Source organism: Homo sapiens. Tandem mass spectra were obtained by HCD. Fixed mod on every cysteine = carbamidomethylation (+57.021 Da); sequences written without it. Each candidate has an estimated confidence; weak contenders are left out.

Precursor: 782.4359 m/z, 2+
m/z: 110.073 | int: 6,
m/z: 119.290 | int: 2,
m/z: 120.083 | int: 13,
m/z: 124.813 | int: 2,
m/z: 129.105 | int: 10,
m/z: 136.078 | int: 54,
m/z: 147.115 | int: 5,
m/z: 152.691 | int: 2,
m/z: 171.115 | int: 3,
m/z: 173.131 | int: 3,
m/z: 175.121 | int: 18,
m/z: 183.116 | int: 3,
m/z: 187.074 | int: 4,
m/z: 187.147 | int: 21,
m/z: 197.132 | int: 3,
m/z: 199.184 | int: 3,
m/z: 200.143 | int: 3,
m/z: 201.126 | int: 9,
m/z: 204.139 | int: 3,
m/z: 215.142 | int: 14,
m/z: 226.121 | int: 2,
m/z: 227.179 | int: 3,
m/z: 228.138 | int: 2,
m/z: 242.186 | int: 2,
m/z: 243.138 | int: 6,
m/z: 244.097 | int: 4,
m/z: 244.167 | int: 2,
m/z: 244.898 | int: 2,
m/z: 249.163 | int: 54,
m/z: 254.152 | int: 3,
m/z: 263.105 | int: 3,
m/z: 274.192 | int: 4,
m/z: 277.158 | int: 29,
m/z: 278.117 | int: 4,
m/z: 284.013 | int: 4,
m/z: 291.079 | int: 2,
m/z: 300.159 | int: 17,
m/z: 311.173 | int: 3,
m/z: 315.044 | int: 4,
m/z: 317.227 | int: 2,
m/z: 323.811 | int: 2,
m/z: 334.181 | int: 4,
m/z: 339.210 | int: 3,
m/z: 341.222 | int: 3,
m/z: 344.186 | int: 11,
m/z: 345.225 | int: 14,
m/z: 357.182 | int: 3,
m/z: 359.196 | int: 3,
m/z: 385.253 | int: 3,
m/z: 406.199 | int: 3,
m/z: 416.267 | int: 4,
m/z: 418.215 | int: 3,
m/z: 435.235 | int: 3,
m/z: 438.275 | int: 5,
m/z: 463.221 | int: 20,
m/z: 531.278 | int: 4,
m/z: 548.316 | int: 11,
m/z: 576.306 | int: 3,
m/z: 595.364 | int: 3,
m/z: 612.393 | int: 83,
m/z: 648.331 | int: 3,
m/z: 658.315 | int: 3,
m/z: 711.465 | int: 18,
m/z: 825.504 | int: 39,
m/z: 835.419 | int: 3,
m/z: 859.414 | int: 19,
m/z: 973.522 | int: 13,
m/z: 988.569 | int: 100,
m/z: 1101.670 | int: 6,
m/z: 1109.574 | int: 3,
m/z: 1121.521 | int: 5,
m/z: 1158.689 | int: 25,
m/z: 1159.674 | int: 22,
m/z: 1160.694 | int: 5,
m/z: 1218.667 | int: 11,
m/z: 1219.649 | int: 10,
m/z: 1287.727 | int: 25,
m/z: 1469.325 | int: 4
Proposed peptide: YLEGIYNVPVAAVR (prob. 0.99)
PTMs: none; Monoisotopic mass: 1562.8457 Da; Precursor mass error: +7.4 ppm; Explained intensity: 71%; Protein match: Large ribosomal subunit protein uL23m (MRPL23, Q16540); Location: 56-69; Taxon: Homo sapiens
Assigned peaks: 988.57 is y9, 612.39 is y6, 136.08 is Imm-Y, 249.16 is a2, 825.50 is y8, 277.16 is b2, 1158.69 is y11, 1287.73 is y12, 463.22 is b4, 175.12 is y1, 711.47 is y7, 300.16 is internal LEG, 345.23 is y3, 215.14 is internal LE-CO, 548.32 is a5, 1219.65 is b11, 243.14 is internal LE, 1101.67 is y10, 438.28 is internal PVAAV, 334.18 is internal GIY, 274.19 is y2, 187.07 is internal EG, 278.12 is internal YN, 416.27 is y4, 171.12 is internal GI, 341.22 is internal VAAV, 835.42 is b7-H2O, 576.31 is b5, 595.36 is y6-NH3, 197.13 is internal VP, 311.17 is internal NVP, 406.20 is b3